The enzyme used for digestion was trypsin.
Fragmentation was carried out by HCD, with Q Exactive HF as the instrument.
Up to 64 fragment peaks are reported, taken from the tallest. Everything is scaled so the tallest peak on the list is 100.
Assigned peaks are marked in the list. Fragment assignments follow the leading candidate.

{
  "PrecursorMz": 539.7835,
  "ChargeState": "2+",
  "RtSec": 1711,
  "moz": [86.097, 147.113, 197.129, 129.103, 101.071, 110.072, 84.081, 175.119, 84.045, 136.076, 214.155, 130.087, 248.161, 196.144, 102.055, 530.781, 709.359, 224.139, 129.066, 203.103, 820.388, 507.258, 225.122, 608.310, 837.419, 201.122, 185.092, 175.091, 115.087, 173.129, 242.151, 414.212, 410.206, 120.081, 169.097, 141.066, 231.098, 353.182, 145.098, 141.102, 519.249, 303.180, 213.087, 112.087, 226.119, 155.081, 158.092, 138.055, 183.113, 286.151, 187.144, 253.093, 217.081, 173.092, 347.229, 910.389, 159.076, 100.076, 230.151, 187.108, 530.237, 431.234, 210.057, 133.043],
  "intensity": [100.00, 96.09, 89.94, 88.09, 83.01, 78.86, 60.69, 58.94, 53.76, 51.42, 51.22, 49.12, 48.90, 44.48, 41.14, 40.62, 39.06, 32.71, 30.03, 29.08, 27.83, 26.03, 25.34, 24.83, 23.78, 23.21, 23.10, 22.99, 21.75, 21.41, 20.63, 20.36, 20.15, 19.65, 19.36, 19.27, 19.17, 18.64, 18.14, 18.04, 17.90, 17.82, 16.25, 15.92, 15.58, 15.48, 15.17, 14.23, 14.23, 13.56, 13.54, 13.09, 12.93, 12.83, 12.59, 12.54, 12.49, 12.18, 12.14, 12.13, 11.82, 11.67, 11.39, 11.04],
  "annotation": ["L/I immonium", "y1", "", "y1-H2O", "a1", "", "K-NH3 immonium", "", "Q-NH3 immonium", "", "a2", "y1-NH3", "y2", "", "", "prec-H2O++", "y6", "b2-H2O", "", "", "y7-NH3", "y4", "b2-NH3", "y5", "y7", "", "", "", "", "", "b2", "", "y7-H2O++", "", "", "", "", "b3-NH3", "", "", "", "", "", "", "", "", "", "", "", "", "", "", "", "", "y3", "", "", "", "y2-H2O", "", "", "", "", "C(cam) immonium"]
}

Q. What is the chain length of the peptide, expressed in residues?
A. It contains 9 residues.

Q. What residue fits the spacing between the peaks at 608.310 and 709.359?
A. gap=101.049; residue=threonine (T); residue mass=101.048

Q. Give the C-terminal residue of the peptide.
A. K, that is, lysine.

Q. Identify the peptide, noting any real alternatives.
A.
#1 QLQTTC[+57.0215]VTK: 0.99

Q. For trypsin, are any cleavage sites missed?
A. It has none.

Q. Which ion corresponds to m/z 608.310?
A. The m/z 608.310 peak is y5, meaning the last 5 residues (TCVTK), charge 1+.

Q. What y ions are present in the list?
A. y1, y2, y3, y4, y5, y6 and y7.